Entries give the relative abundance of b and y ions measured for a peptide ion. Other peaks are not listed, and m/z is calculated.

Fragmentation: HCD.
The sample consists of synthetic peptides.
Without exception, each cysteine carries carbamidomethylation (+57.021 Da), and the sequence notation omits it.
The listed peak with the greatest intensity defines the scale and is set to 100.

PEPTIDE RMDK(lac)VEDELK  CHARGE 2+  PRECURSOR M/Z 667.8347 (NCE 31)
147.113 100 y(1)
260.197 53 y(2)
317.158 1 y(5)^2+
351.684 6 b(5)^2+
389.239 14 y(3)
403.176 16 b(3)
416.205 9 b(6)^2+
473.719 6 b(7)^2+
504.266 23 y(4)
524.264 2 y(8)^2+
633.309 17 y(5)
702.360 25 b(5)
732.377 4 y(6)
831.403 19 b(6)
932.494 2 y(7)
946.430 50 b(7)
1075.472 73 b(8)
1188.557 35 b(9)

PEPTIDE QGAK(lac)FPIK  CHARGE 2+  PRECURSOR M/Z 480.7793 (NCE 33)
147.113 86 y(1)
186.087 7 b(2)
257.124 31 b(3)
260.197 33 y(2)
352.721 4 y(5)^2+
357.250 100 y(3)
388.239 3 y(6)^2+
457.241 3 b(4)
504.318 77 y(4)
604.309 6 b(5)
704.434 22 y(5)
775.471 15 y(6)
814.446 2 b(7)
832.493 17 y(7)

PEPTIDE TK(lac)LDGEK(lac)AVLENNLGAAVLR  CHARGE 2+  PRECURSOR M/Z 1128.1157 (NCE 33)
175.119 25 y(1)
288.203 16 y(2)
302.171 71 b(2)
387.271 12 y(3)
415.255 27 b(3)
458.309 17 y(4)
529.346 8 y(5)
530.282 10 b(4)
586.367 30 y(6)
587.304 4 b(5)
699.451 14 y(7)
716.346 4 b(6)
813.494 15 y(8)
916.462 5 b(7)
927.537 39 y(9)
987.499 11 b(8)
1056.580 58 y(10)
1086.568 5 b(9)
1169.664 100 y(11)
1268.732 69 y(12)
1339.769 67 y(13)
1539.885 38 y(14)
1668.928 5 y(15)
1725.949 24 y(16)
1840.976 19 y(17)
1954.060 7 y(18)

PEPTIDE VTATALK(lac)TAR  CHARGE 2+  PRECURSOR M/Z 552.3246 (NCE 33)
175.119 11 y(1)
201.123 23 b(2)
246.156 6 y(2)
272.160 2 b(3)
330.706 5 y(5)^2+
347.204 15 y(3)
366.224 3 y(6)^2+
373.208 2 b(4)
416.748 2 y(7)^2+
444.245 1 b(5)
547.320 30 y(4)
557.329 2 b(6)
660.404 45 y(5)
731.441 48 y(6)
832.489 58 y(7)
903.526 100 y(8)
1004.573 31 y(9)

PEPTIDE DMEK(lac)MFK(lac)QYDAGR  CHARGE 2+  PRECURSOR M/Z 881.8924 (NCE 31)
175.119 28 y(1)
232.140 19 y(2)
247.075 33 b(2)
303.178 50 y(3)
355.167 1 y(6)^2+
376.117 24 b(3)
418.204 30 y(4)
455.225 1 y(7)^2+
528.759 1 y(8)^2+
576.233 48 b(4)
581.268 27 y(5)
594.279 1 y(9)^2+
694.337 8 y(10)^2+
707.274 4 b(5)
709.326 51 y(6)
766.326 1 b(11)^2+
854.342 2 b(6)
909.442 43 y(7)
1054.458 1 b(7)
1056.511 100 y(8)
1187.551 51 y(9)
1345.580 2 b(9)
1387.667 15 y(10)
1516.710 1 y(11)

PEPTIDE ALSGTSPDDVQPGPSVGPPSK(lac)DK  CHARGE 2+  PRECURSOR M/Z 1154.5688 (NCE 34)
147.113 4 y(1)
262.140 4 y(2)
272.160 3 b(3)
329.182 3 b(4)
462.256 5 y(3)
517.262 4 b(6)
549.288 3 y(4)
646.341 9 y(5)
743.393 46 y(6)
800.415 71 y(7)
844.368 5 b(9)
899.483 8 y(8)
943.437 3 b(10)
1083.568 20 y(10)
1140.589 14 y(11)
1237.642 100 y(12)
1464.769 3 y(14)
1791.876 6 y(17)

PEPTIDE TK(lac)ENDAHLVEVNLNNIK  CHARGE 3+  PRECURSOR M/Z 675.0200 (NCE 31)
147.113 32 y(1)
260.197 10 y(2)
273.132 1 b(4)^2+
302.171 100 b(2)
358.208 1 y(6)^2+
374.240 15 y(3)
407.743 1 y(7)^2+
431.214 21 b(3)
434.693 89 b(7)^2+
488.283 21 y(4)
491.235 29 b(8)^2+
540.770 8 b(9)^2+
545.257 1 b(4)
578.340 3 y(10)^2+
601.367 15 y(5)
605.291 22 b(10)^2+
646.870 15 y(11)^2+
654.825 4 b(11)^2+
660.284 14 b(5)
682.388 9 y(12)^2+
711.847 9 b(12)^2+
715.410 30 y(6)
731.321 16 b(6)
739.902 4 y(13)^2+
768.389 1 b(13)^2+
796.923 18 y(14)^2+
814.478 26 y(7)
825.410 1 b(14)^2+
861.444 57 y(15)^2+
868.380 14 b(7)
882.432 2 b(15)^2+
943.521 57 y(8)
961.503 20 y(16)^2+
981.464 2 b(8)
1042.589 73 y(9)
1080.532 5 b(9)
1155.673 38 y(10)
1209.575 6 b(10)
1292.732 5 y(11)
1308.643 3 b(11)
1363.769 1 y(12)
1422.686 1 b(12)
1535.770 1 b(13)
1721.882 1 y(15)

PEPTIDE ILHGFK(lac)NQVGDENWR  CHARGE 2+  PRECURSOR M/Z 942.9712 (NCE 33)
175.119 19 y(1)
361.198 7 y(2)
364.234 49 b(3)
421.256 12 b(4)
475.241 11 y(3)
568.324 10 b(5)
604.284 42 y(4)
719.311 5 y(5)
768.440 9 b(6)
776.332 41 y(6)
829.887 96 y(13)^2+
875.401 21 y(7)
882.483 6 b(7)
886.429 9 y(14)^2+
1003.459 17 y(8)
1010.542 7 b(8)
1109.610 5 b(9)
1117.502 40 y(9)
1317.618 38 y(10)
1464.687 30 y(11)
1521.708 100 y(12)
1658.767 11 y(13)

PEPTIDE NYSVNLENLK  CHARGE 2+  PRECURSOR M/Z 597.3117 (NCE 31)
147.113 22 y(1)
260.197 8 y(2)
278.114 58 b(2)
365.146 17 b(3)
374.240 23 y(3)
503.282 25 y(4)
578.257 1 b(5)
616.366 20 y(5)
691.341 7 b(6)
730.409 64 y(6)
820.384 10 b(7)
829.478 32 y(7)
916.510 100 y(8)
1047.510 4 b(9)
1079.573 3 y(9)